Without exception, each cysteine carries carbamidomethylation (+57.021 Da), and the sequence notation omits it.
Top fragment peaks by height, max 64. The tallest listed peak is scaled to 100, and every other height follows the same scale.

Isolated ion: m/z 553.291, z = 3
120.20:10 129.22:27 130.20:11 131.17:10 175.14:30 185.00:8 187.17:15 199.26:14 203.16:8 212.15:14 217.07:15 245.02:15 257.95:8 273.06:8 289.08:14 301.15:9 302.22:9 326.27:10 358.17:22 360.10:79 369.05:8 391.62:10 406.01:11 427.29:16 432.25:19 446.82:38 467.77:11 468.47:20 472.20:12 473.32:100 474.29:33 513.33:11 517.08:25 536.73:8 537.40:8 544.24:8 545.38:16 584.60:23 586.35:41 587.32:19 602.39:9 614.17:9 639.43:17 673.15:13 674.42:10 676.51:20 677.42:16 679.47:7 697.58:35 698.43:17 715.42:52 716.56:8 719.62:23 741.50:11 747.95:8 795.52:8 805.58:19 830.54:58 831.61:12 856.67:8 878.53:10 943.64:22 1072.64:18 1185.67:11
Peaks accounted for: 175.14 (y_1), 289.08 (y_2), 360.10 (y_3), 473.32 (y_4), 586.35 (y_5), 830.54 (y_7), 943.64 (y_8), 203.16 (b_2), 517.08 (b_5), 614.17 (b_6), 1072.64 (b_10), 536.73 (b_10(2+)), 1185.67 (b_11), 185.00 (b_2-H2O), 676.51 (b_13-H2O(2+)), 358.17 (b_7(2+) or y_6(2+)), 472.20 (y_8(2+) or b_9(2+)), 715.42 (y_6 or b_7), 474.29 (y_4 iso1), 587.32 (y_5 iso1), 831.61 (y_7 iso1)
Ranking:
1) AMKGEPTIDELIANR: near certain, 99%
Molecular formula: C70H120N20O24S
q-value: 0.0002
Species: Methylorubrum extorquens
Order taken from the database: A1-M2, K3-E5, D9-E10

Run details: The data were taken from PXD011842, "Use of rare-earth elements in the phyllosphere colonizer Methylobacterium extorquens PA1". The specimen is from Methylorubrum extorquens PA1. Sample details: strain: PA1; material: bacterial cells. Protein cleavage by trypsin. Tandem mass spectra were obtained on Orbitrap Fusion by means of HCD fragmentation. Low-resolution MS/MS; allow 0.5 m/z on fragment masses.